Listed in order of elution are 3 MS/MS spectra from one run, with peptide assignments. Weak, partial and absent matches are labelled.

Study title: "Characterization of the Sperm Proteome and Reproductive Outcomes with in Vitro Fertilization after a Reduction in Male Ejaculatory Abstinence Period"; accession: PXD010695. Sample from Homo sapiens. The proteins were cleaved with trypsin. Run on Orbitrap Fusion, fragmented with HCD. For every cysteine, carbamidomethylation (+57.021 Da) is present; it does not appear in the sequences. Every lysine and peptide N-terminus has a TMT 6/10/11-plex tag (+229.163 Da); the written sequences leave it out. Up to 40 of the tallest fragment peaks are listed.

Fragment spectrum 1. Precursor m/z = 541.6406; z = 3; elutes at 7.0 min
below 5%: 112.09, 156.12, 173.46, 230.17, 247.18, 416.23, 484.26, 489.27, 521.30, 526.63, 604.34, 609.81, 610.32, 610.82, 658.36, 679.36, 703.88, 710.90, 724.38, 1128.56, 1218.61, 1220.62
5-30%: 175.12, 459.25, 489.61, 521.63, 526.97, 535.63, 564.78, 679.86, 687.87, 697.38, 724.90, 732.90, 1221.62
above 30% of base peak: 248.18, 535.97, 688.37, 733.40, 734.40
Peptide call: no peptide assigned

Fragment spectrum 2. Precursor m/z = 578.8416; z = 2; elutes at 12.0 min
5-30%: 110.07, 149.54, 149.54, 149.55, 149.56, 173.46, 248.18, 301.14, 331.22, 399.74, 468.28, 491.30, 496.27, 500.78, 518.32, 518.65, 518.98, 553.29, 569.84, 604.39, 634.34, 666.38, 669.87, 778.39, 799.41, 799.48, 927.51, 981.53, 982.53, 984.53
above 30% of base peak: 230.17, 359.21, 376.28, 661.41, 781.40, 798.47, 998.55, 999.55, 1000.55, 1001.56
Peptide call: none found

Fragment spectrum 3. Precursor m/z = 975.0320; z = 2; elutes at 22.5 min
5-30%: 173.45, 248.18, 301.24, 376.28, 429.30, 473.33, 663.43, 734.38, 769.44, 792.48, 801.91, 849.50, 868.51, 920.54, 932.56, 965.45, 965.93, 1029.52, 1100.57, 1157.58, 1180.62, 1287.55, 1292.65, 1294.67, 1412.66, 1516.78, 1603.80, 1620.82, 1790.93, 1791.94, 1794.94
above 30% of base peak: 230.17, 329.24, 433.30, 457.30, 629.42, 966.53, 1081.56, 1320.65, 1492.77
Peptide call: not identified